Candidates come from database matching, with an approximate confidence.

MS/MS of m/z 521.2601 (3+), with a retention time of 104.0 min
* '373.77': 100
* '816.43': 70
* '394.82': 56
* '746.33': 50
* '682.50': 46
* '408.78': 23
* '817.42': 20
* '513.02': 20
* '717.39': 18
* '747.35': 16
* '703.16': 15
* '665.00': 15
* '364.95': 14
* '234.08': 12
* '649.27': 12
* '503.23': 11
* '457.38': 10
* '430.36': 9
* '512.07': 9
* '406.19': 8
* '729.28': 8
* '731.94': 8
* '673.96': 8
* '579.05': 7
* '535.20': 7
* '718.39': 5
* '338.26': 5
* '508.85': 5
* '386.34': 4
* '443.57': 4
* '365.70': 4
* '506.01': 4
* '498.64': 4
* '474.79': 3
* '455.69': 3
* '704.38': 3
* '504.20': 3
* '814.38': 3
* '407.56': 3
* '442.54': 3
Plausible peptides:
1. VVFHGYLPNEGDSK (confidence 99%)
PTMs: none
Theoretical neutral mass: 1560.7573 Da
Matched peaks: 234.08: y2 | 406.19: y4 | 535.20: y5 | 649.27: y6 | 746.33: y7 | 373.77: y7++ | 430.36: y8++ | 512.07: y9++ | 682.50: y12++ | 731.94: y13++ | 816.43: b7 | 408.78: b7++ | 457.38: b8++ | 665.00: b12++ | 729.28: y7-NH3 | 503.23: y9-NH3++ or y9-H2O++ | 747.35: y7 isotope | 817.42: b7 isotope

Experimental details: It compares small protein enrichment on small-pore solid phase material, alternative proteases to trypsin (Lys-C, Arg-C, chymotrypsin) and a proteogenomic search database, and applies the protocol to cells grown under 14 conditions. enzyme=trypsin. Tandem mass spectra were obtained by CID. The fragment scans are low resolution (about ±0.5 m/z).